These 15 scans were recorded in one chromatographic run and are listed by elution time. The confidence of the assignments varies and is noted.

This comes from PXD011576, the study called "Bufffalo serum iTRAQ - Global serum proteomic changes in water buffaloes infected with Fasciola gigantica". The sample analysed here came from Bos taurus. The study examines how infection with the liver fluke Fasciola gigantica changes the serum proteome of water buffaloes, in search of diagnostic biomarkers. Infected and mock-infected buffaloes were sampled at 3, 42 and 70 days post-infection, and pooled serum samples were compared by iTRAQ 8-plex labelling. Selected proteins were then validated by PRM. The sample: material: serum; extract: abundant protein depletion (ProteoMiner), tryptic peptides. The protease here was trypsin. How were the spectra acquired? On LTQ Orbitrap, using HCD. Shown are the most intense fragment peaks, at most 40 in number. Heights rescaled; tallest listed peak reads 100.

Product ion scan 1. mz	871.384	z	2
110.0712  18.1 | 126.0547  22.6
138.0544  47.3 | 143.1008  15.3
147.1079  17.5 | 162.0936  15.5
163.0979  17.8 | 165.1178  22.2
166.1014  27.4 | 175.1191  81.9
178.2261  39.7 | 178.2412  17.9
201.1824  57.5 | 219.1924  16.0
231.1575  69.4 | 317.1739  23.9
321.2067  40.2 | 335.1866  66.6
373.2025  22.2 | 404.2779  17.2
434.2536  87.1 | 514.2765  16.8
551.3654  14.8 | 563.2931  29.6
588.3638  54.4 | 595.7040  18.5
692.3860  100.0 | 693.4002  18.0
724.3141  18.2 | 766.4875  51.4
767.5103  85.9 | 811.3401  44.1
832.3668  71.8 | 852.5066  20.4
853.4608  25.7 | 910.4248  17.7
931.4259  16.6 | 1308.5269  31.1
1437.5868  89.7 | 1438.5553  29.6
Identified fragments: 175.1191 = y1; 832.3668 = y7; 931.4259 = y8; 1308.5269 = y11; 434.2536 = b1; 563.2931 = b2; 724.3141 = b3; 811.3401 = b4; 910.4248 = b5
Candidate: [+304.2054]-EEC[+58.0055]SVPVC[+58.0055]GQDR (prob. 90%)
Protein match: Prothrombin (F2, P00735); Neutral mass: 1740.753 Da

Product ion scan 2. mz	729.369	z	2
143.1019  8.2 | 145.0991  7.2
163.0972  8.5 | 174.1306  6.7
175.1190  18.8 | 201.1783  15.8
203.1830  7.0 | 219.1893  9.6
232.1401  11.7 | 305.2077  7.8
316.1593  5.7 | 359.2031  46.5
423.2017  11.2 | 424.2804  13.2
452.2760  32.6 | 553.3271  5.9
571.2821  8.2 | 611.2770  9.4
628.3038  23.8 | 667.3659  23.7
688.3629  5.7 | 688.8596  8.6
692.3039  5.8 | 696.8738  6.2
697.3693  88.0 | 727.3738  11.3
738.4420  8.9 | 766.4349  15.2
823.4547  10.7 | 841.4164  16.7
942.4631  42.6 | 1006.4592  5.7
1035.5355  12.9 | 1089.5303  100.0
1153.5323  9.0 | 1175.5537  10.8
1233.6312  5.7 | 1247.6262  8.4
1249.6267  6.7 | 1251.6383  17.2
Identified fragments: 175.1190 = y1; 423.2017 = y3; 692.3039 = y6; 1006.4592 = y9; 452.2760 = b1; 553.3271 = b2; 667.3659 = b3; 766.4349 = b4; 823.4547 = b5; 1035.5355 = b7; 359.2031 = y3-CH4SO; 571.2821 = y5-CH4SO; 628.3038 = y6-CH4SO; 727.3738 = y7-CH4SO; 841.4164 = y8-CH4SO; 942.4631 = y9-CH4SO; 424.2804 = a1; 738.4420 = a4; 697.3693 = precursor-CH4SO++
Candidate: [iTRAQ8plex]-FTNVGPDTM[Oxidation]R (prob. 99%)
Modified residues: an iTRAQ 8-plex tag on the N-terminus and oxidation on M9; Protein match: Fibronectin (FN1, P07589); Neutral mass: 1456.723 Da; Residues whose order the peaks leave open: P6-D7, T8-M9

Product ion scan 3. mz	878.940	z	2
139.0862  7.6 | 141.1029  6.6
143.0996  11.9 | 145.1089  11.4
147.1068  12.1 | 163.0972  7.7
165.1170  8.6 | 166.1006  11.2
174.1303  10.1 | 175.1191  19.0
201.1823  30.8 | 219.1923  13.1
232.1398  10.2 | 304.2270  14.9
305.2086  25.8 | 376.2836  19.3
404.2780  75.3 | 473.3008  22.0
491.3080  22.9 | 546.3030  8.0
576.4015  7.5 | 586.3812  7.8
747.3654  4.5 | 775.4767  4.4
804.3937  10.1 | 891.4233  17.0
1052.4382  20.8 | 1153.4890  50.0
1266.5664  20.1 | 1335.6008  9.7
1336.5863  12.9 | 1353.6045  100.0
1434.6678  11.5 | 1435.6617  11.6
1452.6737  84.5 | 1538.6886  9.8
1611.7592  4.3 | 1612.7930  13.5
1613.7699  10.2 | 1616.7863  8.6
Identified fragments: 175.1191 = y1; 232.1398 = y2; 747.3654 = y7; 804.3937 = y8; 891.4233 = y9; 1052.4382 = y10; 1153.4890 = y11; 1266.5664 = y12; 1353.6045 = y13; 404.2780 = b1; 491.3080 = b2; 1335.6008 = y13-H2O; 1336.5863 = y13-NH3; 473.3008 = b2-H2O; 586.3812 = b3-H2O; 376.2836 = a1; 576.4015 = a3; 305.2086 = cleaved tag
Candidate: [+304.2054]-VSITC[+58.0055]SGSSNNIGR (prob. 90%)
Neutral mass: 1755.865 Da

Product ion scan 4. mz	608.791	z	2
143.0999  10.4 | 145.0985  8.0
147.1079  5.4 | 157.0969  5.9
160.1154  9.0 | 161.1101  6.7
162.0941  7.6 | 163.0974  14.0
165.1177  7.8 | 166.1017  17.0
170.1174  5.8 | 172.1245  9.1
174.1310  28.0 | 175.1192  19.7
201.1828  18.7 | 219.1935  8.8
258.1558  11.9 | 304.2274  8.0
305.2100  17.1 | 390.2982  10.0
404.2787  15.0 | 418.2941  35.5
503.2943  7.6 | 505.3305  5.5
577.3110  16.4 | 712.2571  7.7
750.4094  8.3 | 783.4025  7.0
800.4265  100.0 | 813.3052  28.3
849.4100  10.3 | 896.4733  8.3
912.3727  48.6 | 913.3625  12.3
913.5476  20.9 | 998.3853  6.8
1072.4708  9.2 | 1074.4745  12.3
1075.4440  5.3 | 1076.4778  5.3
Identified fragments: 175.1192 = y1; 712.2571 = y5; 813.3052 = y6; 404.2787 = b1; 505.3305 = b2; 750.4094 = b4; 305.2100 = cleaved tag
Candidate: [+304.2054]-VTMNMC[+58.0055]R (prob. 90%)
Protein match: Alpha-2-macroglobulin (A2M, Q7SIH1); Neutral mass: 1215.567 Da

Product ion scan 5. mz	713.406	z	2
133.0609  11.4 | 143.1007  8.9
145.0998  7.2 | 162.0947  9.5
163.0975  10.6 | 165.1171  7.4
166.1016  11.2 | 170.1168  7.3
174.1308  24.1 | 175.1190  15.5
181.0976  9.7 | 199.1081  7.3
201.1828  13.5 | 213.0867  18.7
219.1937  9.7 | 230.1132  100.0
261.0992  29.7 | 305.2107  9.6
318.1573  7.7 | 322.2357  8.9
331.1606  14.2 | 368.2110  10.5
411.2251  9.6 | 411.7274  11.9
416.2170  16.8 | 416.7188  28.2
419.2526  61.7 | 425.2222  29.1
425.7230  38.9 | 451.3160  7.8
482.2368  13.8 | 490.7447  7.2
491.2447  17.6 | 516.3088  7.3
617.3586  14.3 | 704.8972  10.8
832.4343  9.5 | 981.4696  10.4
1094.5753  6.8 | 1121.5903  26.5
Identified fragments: 175.1190 = y1; 516.3088 = b2-H2O; 704.8972 = precursor-NH3++; 305.2107 = cleaved tag
Candidate: [iTRAQ8plex]-TQYELIAQR (prob. 60%)
Neutral mass: 1424.797 Da

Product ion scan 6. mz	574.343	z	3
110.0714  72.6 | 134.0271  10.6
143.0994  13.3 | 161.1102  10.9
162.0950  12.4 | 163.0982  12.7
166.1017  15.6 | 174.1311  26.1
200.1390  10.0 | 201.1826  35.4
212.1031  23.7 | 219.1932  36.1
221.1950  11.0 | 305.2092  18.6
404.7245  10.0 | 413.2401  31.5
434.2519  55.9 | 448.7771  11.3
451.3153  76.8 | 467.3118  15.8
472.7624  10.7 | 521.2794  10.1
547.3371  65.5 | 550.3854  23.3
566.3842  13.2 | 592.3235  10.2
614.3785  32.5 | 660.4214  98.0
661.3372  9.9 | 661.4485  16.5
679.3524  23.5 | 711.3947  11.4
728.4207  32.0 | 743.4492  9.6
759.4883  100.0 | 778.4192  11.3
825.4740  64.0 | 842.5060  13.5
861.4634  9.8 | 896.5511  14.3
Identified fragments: 451.3153 = y1; 614.3785 = y2; 728.4207 = y3; 825.4740 = y4; 413.2401 = y4++; 434.2519 = b1; 547.3371 = b2; 660.4214 = b3; 759.4883 = b4; 896.5511 = b5; 448.7771 = b5++; 711.3947 = y3-NH3; 404.7245 = y4-NH3++; 212.1031 = int(PN); 110.0714 = imm. H; 305.2092 = cleaved tag
Candidate: [iTRAQ8plex]-EIIVHPNYK[iTRAQ8plex] (prob. 99%)
Modified residues: an iTRAQ 8-plex tag on the N-terminus and an iTRAQ 8-plex tag on K9; Protein match: Plasma kallikrein (KLKB1, Q2KJ63); Neutral mass: 1720.007 Da; Residues whose order the peaks leave open: none

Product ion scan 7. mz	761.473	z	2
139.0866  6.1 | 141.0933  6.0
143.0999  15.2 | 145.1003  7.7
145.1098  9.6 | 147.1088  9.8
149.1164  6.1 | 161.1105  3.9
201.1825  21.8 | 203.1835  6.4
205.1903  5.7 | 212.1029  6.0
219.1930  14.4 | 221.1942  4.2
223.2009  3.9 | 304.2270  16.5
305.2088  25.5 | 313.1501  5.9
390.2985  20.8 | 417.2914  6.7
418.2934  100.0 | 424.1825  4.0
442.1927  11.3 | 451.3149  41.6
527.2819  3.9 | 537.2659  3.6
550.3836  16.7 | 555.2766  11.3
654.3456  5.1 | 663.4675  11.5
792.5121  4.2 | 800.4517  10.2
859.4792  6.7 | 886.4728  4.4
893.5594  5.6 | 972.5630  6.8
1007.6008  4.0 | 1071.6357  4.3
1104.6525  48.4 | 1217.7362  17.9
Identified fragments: 451.3149 = y1; 550.3836 = y2; 663.4675 = y3; 792.5121 = y4; 893.5594 = y5; 1007.6008 = y6; 1104.6525 = y7; 418.2934 = b1; 859.4792 = b5; 972.5630 = b6; 1071.6357 = b7; 390.2985 = a1; 212.1029 = int(PN); 313.1501 = int(PNT); 442.1927 = int(PNTE); 555.2766 = int(PNTEL); 654.3456 = int(PNTELV); 305.2088 = cleaved tag
Candidate: [iTRAQ8plex]-LPNTELVK[iTRAQ8plex] (prob. 99%)
Modified residues: an iTRAQ 8-plex tag on the N-terminus and an iTRAQ 8-plex tag on K8; Protein match: Ovarian and testicular apolipoprotein N (ApoN, Q68RU0); Neutral mass: 1520.931 Da; Residues whose order the peaks leave open: none

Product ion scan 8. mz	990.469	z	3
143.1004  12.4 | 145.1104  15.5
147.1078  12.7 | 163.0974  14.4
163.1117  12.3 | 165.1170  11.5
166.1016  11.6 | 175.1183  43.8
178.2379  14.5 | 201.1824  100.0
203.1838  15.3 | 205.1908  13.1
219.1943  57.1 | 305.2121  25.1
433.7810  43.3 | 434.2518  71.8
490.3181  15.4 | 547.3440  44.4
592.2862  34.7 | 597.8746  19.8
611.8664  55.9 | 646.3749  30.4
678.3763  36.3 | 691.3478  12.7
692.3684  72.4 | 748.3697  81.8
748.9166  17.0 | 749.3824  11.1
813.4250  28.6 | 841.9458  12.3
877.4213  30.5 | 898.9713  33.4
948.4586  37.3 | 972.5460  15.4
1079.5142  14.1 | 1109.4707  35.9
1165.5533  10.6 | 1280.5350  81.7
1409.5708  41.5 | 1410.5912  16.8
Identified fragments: 175.1183 = y1; 434.2518 = b1; 433.7810 = b2++; 490.3181 = b3++; 547.3440 = b4++; 611.8664 = b5++; 692.3684 = b6++; 748.9166 = b7++; 813.4250 = b8++; 841.9458 = b9++; 898.9713 = b10++; 1079.5142 = b13++; 592.2862 = y5-CH4SO; 691.3478 = y6-CH4SO; 748.3697 = y7-CH4SO; 1109.4707 = y10-CH4SO; 1280.5350 = y12-CH4SO; 1409.5708 = y13-CH4SO; 305.2121 = cleaved tag
Candidate: [+304.2054]-EK[+304.2054]LNEC[+58.0055]LEGNC[+58.0055]AEGVGM[+15.9949]NYR (prob. 90%)
Protein match: Prothrombin (F2, P00735); Neutral mass: 2968.385 Da

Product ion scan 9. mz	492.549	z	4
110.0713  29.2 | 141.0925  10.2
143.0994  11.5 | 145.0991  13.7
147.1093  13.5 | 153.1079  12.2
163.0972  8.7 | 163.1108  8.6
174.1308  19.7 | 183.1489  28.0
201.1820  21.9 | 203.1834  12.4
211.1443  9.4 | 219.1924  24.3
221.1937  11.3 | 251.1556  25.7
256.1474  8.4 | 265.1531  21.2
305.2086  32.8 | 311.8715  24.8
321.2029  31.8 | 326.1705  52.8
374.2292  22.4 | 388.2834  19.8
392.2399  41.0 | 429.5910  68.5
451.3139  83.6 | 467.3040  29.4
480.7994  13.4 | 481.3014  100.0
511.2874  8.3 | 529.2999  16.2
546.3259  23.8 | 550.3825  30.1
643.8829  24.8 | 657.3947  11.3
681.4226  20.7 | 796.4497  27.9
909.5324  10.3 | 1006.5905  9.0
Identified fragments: 451.3139 = y1; 550.3825 = y2; 681.4226 = y3; 796.4497 = y4; 909.5324 = y5; 1006.5905 = y6; 392.2399 = b1; 529.2999 = b2; 265.1531 = b2++; 481.3014 = b3++; 321.2029 = b3+++; 643.8829 = b6++; 429.5910 = b6+++; 511.2874 = b2-H2O; 256.1474 = b2-H2O++; 183.1489 = int(PL-CO); 211.1443 = int(PL); 326.1705 = int(PLD); 110.0713 = imm. H; 305.2086 = cleaved tag
Candidate: [iTRAQ8plex]-SHK[iTRAQ8plex]PLDMVK[iTRAQ8plex] (prob. 99%)
Modified residues: an iTRAQ 8-plex tag on the N-terminus, an iTRAQ 8-plex tag on K3 and an iTRAQ 8-plex tag on K9; Neutral mass: 1966.167 Da; Residues whose order the peaks leave open: none

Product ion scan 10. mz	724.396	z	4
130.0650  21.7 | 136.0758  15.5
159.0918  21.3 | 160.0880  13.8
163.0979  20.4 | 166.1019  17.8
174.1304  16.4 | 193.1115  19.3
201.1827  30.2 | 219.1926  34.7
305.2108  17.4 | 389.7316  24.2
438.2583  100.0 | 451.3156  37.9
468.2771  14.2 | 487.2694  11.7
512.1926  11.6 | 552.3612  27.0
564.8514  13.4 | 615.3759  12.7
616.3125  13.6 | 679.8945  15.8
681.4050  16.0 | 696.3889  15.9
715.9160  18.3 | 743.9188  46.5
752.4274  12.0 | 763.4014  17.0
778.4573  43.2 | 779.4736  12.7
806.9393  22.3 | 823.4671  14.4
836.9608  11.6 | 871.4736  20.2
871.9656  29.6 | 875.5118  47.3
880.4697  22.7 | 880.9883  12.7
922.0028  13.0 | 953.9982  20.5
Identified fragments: 451.3156 = y1; 552.3612 = y2; 681.4050 = y3; 778.4573 = y4; 389.7316 = y4++; 875.5118 = y5; 438.2583 = y5++; 468.2771 = b1; 696.3889 = b3; 564.8514 = b4++; 615.3759 = b5++; 679.8945 = b6++; 743.9188 = b7++; 836.9608 = b8++; 880.4697 = b9++; 953.9982 = b10++; 871.4736 = b9-H2O++; 871.9656 = b9-NH3++; 136.0758 = imm. Y; 159.0918 = imm. W; 305.2108 = cleaved tag
Candidate: [iTRAQ8plex]-YLDK[iTRAQ8plex]TEQWSM[Oxidation]LPPETK[iTRAQ8plex] (prob. 99%)
Modified residues: an iTRAQ 8-plex tag on the N-terminus, an iTRAQ 8-plex tag on K4, oxidation on M10 and an iTRAQ 8-plex tag on K16; Neutral mass: 2893.555 Da; Residues whose order the peaks leave open: L2-D3

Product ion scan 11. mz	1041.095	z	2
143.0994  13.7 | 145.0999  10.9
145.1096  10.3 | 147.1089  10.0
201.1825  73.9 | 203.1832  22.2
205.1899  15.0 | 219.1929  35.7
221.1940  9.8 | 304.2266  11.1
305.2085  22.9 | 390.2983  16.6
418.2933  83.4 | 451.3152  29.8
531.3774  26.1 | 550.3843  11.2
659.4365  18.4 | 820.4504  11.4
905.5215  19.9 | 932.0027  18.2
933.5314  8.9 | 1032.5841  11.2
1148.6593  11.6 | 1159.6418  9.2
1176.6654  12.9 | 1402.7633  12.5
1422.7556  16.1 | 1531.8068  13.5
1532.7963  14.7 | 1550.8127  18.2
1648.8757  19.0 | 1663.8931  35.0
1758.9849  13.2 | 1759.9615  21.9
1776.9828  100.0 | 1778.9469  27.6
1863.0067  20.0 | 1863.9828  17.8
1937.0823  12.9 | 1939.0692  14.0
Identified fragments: 451.3152 = y1; 550.3843 = y2; 905.5215 = y5; 1148.6593 = y7; 1422.7556 = y9; 1550.8127 = y10; 1663.8931 = y11; 418.2933 = b1; 531.3774 = b2; 659.4365 = b3; 820.4504 = b4; 933.5314 = b5; 1176.6654 = b7; 1402.7633 = b9; 1531.8068 = b10; 1532.7963 = y10-H2O; 1159.6418 = b7-NH3; 390.2983 = a1; 1032.5841 = precursor-NH3++
Candidate: [+304.2054]-LLQC[+58.0055]LSRPEEVK[+304.2054] (prob. 90%)
Protein match: C4b-binding protein alpha chain (C4BPA, Q28065); Neutral mass: 2080.175 Da

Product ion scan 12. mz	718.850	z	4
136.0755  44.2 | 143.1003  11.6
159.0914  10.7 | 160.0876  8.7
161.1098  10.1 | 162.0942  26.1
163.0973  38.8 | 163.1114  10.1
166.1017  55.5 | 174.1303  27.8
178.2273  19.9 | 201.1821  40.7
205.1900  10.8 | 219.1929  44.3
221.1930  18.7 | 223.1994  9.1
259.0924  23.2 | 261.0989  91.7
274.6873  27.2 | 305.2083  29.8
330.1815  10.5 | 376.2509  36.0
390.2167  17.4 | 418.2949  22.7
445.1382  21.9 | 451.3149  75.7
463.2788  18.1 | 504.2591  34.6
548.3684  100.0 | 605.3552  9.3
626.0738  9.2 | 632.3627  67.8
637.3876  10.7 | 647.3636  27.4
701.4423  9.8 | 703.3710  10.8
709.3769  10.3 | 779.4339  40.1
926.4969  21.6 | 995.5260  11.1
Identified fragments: 451.3149 = y1; 548.3684 = y2; 274.6873 = y2++; 376.2509 = b1; 632.3627 = b4; 779.4339 = b5; 926.4969 = b6; 995.5260 = b7-H2O; 445.1382 = int(PC[+58.0055]AD); 305.2083 = cleaved tag
Candidate: [+304.2054]-AAANFFSASC[+58.0055]VPC[+58.0055]ADQSSFPK[+304.2054] (prob. 90%)
Protein match: Serotransferrin (TF, Q29443); Neutral mass: 2871.371 Da

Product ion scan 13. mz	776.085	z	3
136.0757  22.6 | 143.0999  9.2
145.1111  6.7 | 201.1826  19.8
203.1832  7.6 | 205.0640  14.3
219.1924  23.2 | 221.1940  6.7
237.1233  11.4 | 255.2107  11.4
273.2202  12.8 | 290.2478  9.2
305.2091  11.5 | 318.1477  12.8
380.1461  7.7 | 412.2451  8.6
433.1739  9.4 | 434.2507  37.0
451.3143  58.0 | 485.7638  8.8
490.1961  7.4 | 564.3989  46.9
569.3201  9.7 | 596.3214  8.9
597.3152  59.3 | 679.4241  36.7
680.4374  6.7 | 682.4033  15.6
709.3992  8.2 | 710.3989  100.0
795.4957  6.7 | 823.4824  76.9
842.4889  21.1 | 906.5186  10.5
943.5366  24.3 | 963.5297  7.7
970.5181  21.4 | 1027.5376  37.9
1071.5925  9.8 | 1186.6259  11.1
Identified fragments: 451.3143 = y1; 564.3989 = y2; 679.4241 = y3; 842.4889 = y4; 943.5366 = y5; 1071.5925 = y7; 1186.6259 = y8; 434.2507 = b1; 597.3152 = b2; 710.3989 = b3; 823.4824 = b4; 970.5181 = b5; 1027.5376 = b6; 906.5186 = b5-CH4SO; 569.3201 = a2; 682.4033 = a3; 205.0640 = int(M[Oxidation]G); 318.1477 = int(IM[Oxidation]G); 380.1461 = int(TYD); 433.1739 = int(M[Oxidation]GLD); 136.0757 = imm. Y; 305.2091 = cleaved tag
Candidate: [iTRAQ8plex]-EYLIM[Oxidation]GLDGATYDLK[iTRAQ8plex] (prob. 99%)
Modified residues: an iTRAQ 8-plex tag on the N-terminus, oxidation on M5 and an iTRAQ 8-plex tag on K15; Neutral mass: 2325.233 Da; Residues whose order the peaks leave open: G9-A10

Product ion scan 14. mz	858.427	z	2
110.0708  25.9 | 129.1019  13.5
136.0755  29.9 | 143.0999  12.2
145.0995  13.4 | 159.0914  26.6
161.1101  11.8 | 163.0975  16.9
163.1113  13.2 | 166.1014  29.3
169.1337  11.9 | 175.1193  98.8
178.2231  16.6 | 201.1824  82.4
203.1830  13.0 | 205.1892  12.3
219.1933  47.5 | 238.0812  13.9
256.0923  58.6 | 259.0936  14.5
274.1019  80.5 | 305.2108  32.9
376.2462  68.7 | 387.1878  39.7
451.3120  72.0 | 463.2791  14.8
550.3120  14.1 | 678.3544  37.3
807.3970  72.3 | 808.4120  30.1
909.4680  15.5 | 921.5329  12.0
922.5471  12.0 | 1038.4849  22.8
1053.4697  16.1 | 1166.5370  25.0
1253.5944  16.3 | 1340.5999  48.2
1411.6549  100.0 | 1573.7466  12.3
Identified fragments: 175.1193 = y1; 678.3544 = y5; 807.3970 = y6; 1053.4697 = y8; 1166.5370 = y9; 1253.5944 = y10; 1340.5999 = y11; 376.2462 = b1; 463.2791 = b2; 550.3120 = b3; 909.4680 = b6; 305.2108 = cleaved tag
Candidate: [iTRAQ8plex]-ASSIMDELFQDR (prob. 99%)
Modified residues: an iTRAQ 8-plex tag on the N-terminus; Protein match: Clusterin (CLU, P17697); Neutral mass: 1714.839 Da; Residues whose order the peaks leave open: M5-D6, L8-D11

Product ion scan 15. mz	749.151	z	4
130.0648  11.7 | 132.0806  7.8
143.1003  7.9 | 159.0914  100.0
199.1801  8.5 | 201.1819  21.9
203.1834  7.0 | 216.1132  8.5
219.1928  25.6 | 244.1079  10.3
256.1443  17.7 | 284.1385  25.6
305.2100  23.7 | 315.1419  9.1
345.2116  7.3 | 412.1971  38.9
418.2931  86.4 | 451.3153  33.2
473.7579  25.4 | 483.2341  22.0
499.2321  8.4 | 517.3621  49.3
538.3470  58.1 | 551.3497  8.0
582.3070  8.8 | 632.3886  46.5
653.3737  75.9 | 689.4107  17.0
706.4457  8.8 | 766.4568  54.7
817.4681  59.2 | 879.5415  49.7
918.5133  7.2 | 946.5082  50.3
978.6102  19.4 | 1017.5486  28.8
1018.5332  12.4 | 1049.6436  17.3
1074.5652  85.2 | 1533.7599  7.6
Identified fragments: 451.3153 = y1; 538.3470 = y2; 653.3737 = y3; 766.4568 = y4; 879.5415 = y5; 978.6102 = y6; 1049.6436 = y7; 418.2931 = b1; 517.3621 = b2; 632.3886 = b3; 689.4107 = b4; 817.4681 = b5; 946.5082 = b6; 1017.5486 = b7; 1074.5652 = b8; 918.5133 = a6; 216.1132 = int(GW-CO); 244.1079 = int(GW); 256.1443 = int(PW-CO); 284.1385 = int(PW); 315.1419 = int(WQ); 412.1971 = int(PWQ); 483.2341 = int(PWQA); 159.0914 = imm. W; 305.2100 = cleaved tag
Candidate: [iTRAQ8plex]-IVDGQEAGWGESPWQAVLLDSK[iTRAQ8plex] (prob. 99%)
Modified residues: an iTRAQ 8-plex tag on the N-terminus and an iTRAQ 8-plex tag on K22; Protein match: Vitamin K-dependent protein C (PROC, P00745); Neutral mass: 2992.575 Da; Residues whose order the peaks leave open: W9-Q15